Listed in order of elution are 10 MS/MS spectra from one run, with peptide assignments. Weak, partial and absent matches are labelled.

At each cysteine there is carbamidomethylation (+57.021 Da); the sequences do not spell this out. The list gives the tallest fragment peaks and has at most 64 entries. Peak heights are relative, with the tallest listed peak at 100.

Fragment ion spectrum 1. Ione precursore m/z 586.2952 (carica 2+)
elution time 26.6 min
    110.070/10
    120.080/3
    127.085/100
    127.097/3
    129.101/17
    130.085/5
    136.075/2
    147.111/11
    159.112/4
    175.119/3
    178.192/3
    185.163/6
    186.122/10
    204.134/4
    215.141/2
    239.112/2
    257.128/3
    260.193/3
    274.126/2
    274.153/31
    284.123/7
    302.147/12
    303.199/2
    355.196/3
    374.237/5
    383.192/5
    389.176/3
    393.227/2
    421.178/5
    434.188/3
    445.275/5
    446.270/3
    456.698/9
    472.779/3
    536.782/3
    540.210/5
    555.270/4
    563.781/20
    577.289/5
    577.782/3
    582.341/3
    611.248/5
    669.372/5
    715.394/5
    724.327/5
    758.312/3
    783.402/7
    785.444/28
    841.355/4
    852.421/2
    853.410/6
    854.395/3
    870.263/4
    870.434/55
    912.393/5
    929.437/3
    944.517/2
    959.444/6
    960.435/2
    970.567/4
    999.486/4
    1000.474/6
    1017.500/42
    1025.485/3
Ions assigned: nothing assigned
Leading candidate: unidentified

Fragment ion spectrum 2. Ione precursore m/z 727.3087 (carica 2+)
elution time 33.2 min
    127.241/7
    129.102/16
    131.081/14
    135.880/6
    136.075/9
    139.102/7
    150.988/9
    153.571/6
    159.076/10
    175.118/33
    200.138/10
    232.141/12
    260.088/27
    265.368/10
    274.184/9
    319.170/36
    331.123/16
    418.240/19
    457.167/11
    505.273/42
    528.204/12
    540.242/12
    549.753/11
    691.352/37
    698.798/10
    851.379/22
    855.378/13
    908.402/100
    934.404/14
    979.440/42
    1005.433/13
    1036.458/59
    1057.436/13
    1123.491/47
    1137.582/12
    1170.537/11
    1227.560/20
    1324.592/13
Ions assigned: nothing assigned
Leading candidate: unidentified

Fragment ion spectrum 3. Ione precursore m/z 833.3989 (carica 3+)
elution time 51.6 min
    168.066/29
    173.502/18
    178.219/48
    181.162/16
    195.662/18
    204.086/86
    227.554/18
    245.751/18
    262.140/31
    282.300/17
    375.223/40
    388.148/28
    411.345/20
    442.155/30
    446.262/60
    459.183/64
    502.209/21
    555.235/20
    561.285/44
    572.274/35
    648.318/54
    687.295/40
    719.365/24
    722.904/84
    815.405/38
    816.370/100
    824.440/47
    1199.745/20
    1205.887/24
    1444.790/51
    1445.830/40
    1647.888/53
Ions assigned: nothing assigned
Leading candidate: no reliable match

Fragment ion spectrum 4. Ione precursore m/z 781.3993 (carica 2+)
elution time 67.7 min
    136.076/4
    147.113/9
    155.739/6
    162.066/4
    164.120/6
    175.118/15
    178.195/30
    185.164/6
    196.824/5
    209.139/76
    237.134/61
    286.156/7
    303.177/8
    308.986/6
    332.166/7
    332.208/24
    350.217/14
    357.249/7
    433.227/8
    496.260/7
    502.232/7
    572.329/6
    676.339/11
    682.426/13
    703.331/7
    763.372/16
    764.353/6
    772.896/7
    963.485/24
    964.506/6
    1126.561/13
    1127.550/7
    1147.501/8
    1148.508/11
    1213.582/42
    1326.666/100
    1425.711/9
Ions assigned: nothing assigned
Leading candidate: unassigned
Several fragments fit a peptide of similar m/z: HVISYSLSPFEQR, charge 2, m/z 781.90; its peaks: y1 175.118, b2 237.134, y2 303.177, b3 350.217, y5 676.339, y6 763.372, y8 963.485, y10 1213.582, y11 1326.666

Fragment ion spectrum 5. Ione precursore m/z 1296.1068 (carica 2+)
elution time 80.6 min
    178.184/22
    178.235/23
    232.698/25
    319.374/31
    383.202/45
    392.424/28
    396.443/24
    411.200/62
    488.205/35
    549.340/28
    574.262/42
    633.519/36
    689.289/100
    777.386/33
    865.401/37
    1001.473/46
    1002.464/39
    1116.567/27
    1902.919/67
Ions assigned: nothing assigned
Leading candidate: not identified

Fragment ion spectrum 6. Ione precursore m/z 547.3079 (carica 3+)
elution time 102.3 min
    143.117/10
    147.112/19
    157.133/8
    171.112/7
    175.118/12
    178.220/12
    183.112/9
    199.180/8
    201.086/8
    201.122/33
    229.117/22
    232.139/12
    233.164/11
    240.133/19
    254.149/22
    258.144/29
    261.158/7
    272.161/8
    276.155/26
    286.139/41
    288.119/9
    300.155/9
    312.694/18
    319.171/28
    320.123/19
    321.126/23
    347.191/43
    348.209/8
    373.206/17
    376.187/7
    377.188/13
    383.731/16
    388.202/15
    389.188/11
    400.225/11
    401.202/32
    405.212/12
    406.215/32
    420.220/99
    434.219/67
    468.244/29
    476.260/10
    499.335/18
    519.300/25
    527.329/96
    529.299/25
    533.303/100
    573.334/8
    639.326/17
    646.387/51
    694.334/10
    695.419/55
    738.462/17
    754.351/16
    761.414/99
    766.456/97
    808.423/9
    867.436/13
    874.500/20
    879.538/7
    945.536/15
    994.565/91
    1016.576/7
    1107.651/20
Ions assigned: nothing assigned
Leading candidate: unidentified

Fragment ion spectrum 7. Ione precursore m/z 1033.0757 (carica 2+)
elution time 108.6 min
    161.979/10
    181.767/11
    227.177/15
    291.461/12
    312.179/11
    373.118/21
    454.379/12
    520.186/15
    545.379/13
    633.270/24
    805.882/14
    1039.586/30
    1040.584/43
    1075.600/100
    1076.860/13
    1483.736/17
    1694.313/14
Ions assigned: nothing assigned
Leading candidate: unknown

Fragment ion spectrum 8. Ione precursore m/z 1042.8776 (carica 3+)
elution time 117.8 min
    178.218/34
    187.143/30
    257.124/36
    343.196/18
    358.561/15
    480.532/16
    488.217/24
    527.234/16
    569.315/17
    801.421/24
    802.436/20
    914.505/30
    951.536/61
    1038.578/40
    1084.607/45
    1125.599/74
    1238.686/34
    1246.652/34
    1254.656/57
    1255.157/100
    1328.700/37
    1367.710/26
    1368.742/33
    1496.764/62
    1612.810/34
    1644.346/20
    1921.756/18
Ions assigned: nothing assigned
Leading candidate: no confident match
Several fragments fit a peptide of similar m/z: LFETVEELSSPLTAHVTGR, charge 2, m/z 1043.54; its peaks: y5 569.315, y9 951.536, y11 1125.599, y12 1238.686, y14 1496.764

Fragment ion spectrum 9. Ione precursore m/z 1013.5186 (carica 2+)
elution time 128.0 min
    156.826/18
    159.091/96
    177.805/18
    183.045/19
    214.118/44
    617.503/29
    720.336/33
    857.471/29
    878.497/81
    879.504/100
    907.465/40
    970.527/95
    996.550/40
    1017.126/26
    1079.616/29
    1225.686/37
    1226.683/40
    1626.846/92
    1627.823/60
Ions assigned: nothing assigned
Leading candidate: unknown

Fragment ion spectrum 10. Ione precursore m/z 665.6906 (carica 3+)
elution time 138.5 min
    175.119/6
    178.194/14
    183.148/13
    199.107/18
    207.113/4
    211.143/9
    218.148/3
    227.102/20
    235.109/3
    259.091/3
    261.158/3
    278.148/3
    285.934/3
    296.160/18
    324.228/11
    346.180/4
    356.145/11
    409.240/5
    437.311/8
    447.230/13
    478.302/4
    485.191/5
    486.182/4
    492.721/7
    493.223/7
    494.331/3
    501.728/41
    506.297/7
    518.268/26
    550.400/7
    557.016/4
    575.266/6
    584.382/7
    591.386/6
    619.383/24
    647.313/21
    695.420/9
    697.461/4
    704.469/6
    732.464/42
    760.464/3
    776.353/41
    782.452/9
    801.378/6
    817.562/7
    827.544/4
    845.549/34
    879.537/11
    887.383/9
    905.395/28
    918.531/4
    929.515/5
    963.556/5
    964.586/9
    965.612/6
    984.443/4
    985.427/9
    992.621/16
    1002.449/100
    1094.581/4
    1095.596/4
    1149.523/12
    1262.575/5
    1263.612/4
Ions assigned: nothing assigned
Leading candidate: not identified
Several fragments fit a peptide of similar m/z: LPPTPLLLFPEEEATNGR, charge 3, m/z 665.36; its peaks: y1 175.119, b2 211.143, y3 346.180, y4 447.230, b5 506.297, y5 518.268, b6 619.383, y6 647.313, b7 732.464, y7 776.353, b8 845.549, y8 905.395, b9 992.621, y9 1002.449, y10 1149.523

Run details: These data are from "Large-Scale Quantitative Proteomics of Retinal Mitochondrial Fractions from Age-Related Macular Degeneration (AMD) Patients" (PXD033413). Taxonomy: Homo sapiens. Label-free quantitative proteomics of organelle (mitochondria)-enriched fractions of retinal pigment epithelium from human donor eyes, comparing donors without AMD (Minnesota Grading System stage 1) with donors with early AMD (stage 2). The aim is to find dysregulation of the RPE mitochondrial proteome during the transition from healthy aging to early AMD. Recorded for this sample: material: retinal pigment epithelium, organelle-enriched fraction; clinical group: early AMD (Minnesota Grading System stage 2). The digest was prepared with trypsin. Source instrument: Orbitrap Fusion Lumos.